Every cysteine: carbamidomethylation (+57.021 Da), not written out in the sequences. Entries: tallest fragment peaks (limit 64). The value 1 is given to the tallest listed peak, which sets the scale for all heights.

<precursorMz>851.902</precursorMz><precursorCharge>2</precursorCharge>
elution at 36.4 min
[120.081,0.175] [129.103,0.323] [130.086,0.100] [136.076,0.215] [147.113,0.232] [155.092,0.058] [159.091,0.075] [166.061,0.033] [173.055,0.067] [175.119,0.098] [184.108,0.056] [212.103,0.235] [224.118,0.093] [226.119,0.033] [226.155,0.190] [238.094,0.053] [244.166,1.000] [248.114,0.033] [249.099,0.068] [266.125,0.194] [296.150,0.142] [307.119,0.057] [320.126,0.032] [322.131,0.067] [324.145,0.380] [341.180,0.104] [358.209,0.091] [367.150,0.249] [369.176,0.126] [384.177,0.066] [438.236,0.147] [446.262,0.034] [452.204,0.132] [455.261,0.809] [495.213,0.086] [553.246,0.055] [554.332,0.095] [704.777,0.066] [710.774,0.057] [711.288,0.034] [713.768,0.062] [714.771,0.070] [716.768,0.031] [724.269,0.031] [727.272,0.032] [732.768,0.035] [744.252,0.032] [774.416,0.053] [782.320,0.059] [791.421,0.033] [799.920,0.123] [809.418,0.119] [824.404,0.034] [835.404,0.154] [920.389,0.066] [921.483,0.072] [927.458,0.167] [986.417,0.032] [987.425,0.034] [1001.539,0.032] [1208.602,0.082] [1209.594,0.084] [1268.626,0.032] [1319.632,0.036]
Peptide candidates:
1) (+43.01)-WHQTADFGYVPNPK	99%
Calculated mass: 1701.7900 Da; Matched intensity: 62%; Cleavages seen: 10 of 13; Precursor neutral mass: 1701.789 Da; Stretches of unproven order: W1-H2, T4-D6
Assignments:
- y_2, 244.166
- y_4, 455.261
- y_1-H2O, 129.103
- b_2, 367.150
- PN internal, 212.103
- y_1, 147.113
- imm(Y), 136.076
- HQ internal, 266.125
- y_2-H2O, 226.155
- imm(F), 120.081
- y_4-NH3, 438.236
- y_3-NH3, 341.180
- y_1-NH3, 130.086
- y_5, 554.332
- y_3, 358.209
- b_3, 495.213
- y_11, 1208.602
- imm(W), 159.091
- y_8, 921.483
- b_6, 782.320
- PN-CO internal, 184.108
- y_7, 774.416
- y_12-NH3, 1319.632
- b_8 isotope, 987.425
- DFG internal, 320.126
- b_8, 986.417

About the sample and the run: Sample species: Homo sapiens. The sample: material: lung tissue; clinical group: lung squamous cell carcinoma tumor; method: label-free LC-MS/MS, Q Exactive, basic reversed-phase fractionation; fraction: bRPLC fraction 11. The digest was prepared with trypsin. Frag. method: HCD.